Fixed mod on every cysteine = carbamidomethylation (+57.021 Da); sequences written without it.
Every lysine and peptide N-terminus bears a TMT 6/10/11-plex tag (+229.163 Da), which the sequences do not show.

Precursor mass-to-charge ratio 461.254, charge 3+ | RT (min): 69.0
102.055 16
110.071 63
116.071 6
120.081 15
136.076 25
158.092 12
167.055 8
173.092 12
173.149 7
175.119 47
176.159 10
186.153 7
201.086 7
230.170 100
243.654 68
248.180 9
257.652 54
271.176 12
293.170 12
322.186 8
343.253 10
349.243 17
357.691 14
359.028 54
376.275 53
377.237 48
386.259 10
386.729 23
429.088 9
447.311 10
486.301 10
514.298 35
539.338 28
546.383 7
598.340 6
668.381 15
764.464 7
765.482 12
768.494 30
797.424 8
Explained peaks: y1 +K = 376.275, y2 +Y = 539.338, y3 +E = 668.381, y4 +E = 797.424, b1 +F = 377.237, b2 +H = 514.298, b2^2 = 257.652, b3^2 +A = 293.170, b4^2 +E = 357.691, a1 = 349.243, a2 = 486.301, internal-AE-28 = 173.092, internal-AE = 201.086, E immonium = 102.055, H immonium = 110.071, F immonium = 120.081, Y immonium = 136.076, intact tag = 230.170
Best hit: FHAEEYK
Confidence in the match: 99%
Other candidates: -
Monoisotopic mass: 1380.7443 Da | Matched intensity: 59% | Cleavages seen: 6 of 6 | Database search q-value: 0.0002 | Neutral mass: 1380.740 Da

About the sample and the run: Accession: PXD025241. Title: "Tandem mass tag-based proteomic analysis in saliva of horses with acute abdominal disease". Material from Equus caballus was analysed. Experimental condition: material: saliva; mixed conditions: acute abdominal disease and healthy horses with pooled internal standard. Cleaved with trypsin. Instrument used: Q Exactive Plus.